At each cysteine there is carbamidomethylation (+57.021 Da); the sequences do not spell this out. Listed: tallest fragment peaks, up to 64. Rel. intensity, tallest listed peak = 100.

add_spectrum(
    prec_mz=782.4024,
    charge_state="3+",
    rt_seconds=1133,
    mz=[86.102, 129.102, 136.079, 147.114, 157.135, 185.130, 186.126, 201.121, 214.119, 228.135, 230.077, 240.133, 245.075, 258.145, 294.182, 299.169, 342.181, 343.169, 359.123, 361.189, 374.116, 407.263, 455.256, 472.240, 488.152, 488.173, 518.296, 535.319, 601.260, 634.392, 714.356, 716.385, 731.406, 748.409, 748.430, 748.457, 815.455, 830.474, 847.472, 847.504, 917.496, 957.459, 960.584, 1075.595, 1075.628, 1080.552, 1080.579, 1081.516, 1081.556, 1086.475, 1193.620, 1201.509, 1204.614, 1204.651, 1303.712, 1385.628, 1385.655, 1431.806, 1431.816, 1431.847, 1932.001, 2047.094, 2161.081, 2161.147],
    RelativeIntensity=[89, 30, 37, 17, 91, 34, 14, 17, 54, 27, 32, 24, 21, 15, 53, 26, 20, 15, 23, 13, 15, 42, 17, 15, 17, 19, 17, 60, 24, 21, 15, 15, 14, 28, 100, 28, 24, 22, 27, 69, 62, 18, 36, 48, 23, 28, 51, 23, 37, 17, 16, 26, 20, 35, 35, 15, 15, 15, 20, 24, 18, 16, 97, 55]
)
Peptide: ALNDEELEKVEDLVNVQIFK, 0.99
Mods: none
Calculated monoisotopic mass: 2344.2162 Da
Precursor error: -13.1 ppm
Share of listed intensity explained: 55%
Bond coverage: 15 of 19
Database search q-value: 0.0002
Ions assigned:
147.11,y1
294.18,y2
407.26,y3
535.32,y4
634.39,y5
748.43,y6
847.50,y7
960.58,y8
1075.63,y9
1204.65,y10
1303.71,y11
1431.82,y12
1932.00,y16
2047.09,y17
2161.08,y18
185.13,b2
299.17,b3
1385.66,b12
129.10,y1-H2O
518.30,y4-NH3
731.41,y6-NH3
830.47,y7-NH3
157.14,a2
214.12,internal VN
228.14,internal LN
230.08,internal ND
240.13,internal EK-H2O
245.08,internal DE
258.15,internal EK
374.12,internal DEE
472.24,internal KVED

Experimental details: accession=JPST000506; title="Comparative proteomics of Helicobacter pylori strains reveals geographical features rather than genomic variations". Recorded for this sample: organism: Helicobacter pylori. Digestion of the proteins employed trypsin.